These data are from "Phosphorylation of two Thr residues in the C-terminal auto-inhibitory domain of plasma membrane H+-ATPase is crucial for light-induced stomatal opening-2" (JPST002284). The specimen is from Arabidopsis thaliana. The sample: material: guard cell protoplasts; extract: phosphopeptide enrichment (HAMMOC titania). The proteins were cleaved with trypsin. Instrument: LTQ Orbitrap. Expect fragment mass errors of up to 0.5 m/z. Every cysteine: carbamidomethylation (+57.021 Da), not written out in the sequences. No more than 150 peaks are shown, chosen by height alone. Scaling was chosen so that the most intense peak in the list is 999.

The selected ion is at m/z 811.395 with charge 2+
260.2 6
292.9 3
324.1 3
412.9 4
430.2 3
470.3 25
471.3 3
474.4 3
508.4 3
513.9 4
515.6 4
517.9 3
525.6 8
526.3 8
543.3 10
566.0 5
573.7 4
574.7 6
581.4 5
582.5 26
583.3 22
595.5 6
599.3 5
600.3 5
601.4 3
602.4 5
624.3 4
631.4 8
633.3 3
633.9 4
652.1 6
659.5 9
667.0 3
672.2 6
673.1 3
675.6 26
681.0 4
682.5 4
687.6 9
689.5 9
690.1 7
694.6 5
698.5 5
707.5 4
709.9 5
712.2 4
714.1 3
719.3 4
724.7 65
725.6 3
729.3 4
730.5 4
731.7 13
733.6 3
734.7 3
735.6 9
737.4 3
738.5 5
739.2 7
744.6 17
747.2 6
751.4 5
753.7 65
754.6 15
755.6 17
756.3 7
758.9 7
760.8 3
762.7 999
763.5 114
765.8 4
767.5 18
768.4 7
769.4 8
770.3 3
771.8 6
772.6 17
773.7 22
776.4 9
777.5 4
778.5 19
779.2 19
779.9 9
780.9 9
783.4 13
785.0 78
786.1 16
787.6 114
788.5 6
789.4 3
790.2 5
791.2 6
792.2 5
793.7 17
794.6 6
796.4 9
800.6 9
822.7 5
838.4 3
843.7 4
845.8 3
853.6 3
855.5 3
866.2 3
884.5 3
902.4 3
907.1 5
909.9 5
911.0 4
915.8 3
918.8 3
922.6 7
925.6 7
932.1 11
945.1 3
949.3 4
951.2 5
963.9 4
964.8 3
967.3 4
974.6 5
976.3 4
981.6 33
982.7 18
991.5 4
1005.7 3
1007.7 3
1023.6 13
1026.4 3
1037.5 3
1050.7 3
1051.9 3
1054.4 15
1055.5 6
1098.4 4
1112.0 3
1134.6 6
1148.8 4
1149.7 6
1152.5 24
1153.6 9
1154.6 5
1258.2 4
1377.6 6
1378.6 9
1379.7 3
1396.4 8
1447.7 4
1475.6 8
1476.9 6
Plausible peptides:
#1 SSGEIS[+79.9663]PEREPLIK (0.90)
Elemental formula: C66H113N18O27P
Calculated monoisotopic mass: 1620.7760 Da
Backbone bonds with an ion: 3 of 13
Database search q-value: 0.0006
Ions assigned: 470.3 is y4+, 471.3 is y4+ M+1, 675.6 is y12-H3PO4++, 724.7 is y12++, 762.7 is parent-H3PO4++, 981.6 is y8+, 982.7 is y8+ M+1, 1152.5 is b10+, 1153.6 is b10+ M+1